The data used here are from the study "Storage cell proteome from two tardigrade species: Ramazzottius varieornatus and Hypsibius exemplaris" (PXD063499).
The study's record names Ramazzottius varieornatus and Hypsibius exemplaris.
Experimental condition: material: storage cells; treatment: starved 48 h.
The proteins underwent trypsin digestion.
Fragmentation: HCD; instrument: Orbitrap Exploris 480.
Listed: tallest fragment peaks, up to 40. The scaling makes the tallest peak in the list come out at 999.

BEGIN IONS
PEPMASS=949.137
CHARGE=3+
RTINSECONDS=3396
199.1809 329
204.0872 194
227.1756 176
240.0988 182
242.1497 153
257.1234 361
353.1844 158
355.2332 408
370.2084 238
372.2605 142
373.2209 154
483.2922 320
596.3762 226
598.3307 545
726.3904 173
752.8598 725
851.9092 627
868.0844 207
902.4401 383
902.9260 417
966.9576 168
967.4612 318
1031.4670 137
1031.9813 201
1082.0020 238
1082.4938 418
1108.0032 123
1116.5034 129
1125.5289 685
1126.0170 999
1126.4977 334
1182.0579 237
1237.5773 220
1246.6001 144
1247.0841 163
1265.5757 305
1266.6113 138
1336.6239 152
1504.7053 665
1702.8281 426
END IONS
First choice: LIQQLSTEETPTPAAGEESHQPQPTR
Est. probability: 99%
Other candidates: nothing close
Elemental formula: C120H193N35O45
Theoretical neutral mass: 2844.3890 Da
Intensity explained: 69%
Cleavages seen: 15 of 25
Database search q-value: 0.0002
Protein match: Programmed cell death protein 4 (RvY_07243-1, A0A1D1V417)
Residues: 37-62
Species: Ramazzottius varieornatus
Precursor neutral mass: 2844.389 Da
Peak identities: 199.18 a2, 227.18 b2, 242.15 int. IQ, 257.12 int. QQ, 355.23 b3, 370.21 int. IQQ, 373.22 y3, 483.29 b4, 596.38 b5, 598.33 y5, 726.39 y6, 752.86 y14^2, 851.91 y16^2, 902.44 y17^2, 966.96 y18^2, 967.46 y18^2 iso1, 1031.47 y19^2, 1082.00 y20^2, 1116.50 y21-H2O^2, 1125.53 y21^2, 1182.06 y22^2, 1237.58 y23-NH3^2, 1265.58 y11, 1336.62 y12, 1504.71 y14, 1702.83 y16